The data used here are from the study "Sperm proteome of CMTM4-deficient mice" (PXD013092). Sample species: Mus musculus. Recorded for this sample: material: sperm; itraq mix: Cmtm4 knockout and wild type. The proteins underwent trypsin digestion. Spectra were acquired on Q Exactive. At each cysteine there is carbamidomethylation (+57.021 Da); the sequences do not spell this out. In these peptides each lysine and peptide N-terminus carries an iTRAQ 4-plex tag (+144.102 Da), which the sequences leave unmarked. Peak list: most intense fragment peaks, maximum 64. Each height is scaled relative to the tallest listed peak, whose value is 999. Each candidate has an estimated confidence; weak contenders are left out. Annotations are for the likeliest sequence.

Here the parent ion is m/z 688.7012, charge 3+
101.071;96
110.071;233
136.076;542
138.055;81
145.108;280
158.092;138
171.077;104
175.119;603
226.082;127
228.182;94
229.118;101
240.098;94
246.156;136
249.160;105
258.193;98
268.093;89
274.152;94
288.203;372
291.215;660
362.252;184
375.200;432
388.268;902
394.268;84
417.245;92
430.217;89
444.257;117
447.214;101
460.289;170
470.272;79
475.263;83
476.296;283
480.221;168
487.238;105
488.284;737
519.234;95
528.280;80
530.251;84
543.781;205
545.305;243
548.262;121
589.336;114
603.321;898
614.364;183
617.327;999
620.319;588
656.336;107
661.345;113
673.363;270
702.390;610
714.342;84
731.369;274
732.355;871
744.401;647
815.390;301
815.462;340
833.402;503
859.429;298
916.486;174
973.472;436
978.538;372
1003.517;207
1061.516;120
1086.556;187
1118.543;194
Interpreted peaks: y1 (175.119) | y4 (475.263) | y6 (603.321) | y7 (702.390) | y9 (978.538) | b1 (274.152) | b2 (375.200) | b3 (488.284) | b4 (617.327) | b5 (731.369) | b6 (859.429) | b7 (973.472) | b8 (1086.556) | y1-NH3 (158.092) | b3-H2O (470.272) | b5-NH3 (714.342) | a1 (246.156) | a3 (460.289) | a4 (589.336) | Imm-Q (101.071) | Imm-Y (136.076) | whole tag (145.108)
Assignment: ETLENQNLYLVGASNVR (99%)
Theoretical neutral mass: 2063.0769 Da; Cleavages seen: 12 of 16; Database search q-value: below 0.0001; Protein's organism: Mus musculus